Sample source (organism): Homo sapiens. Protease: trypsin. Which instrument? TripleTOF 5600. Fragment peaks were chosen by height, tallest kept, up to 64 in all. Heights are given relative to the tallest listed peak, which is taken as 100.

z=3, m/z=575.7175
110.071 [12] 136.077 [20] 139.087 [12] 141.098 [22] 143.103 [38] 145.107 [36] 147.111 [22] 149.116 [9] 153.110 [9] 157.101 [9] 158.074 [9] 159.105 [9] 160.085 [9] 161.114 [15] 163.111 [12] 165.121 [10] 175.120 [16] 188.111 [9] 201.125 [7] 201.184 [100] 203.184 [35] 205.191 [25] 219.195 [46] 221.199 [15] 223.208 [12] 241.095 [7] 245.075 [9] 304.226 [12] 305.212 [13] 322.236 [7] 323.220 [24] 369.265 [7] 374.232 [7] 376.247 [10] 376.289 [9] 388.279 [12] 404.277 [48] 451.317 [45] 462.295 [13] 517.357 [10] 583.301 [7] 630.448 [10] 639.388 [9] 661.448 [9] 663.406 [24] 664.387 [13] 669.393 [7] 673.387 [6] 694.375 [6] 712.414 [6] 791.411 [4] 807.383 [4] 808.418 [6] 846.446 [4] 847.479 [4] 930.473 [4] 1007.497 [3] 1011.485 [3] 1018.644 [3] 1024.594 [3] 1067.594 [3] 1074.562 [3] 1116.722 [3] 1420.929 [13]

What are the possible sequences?
[iTRAQ8plex]-VILK[iTRAQ8plex]PDK[iTRAQ8plex]
Reliability: very likely, 90%

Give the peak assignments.
305.212	cleaved tag
376.289	a1
404.277	b1
451.317	y1
517.357	b2
630.448	b3
661.448	y6²⁺
663.406	y3

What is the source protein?
Pre-mRNA-processing-splicing factor 8 (PRPF8, Q6P2Q9), residues 1952 to 1958.

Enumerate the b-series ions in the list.
b1, b2 and b3.

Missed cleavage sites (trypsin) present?
No.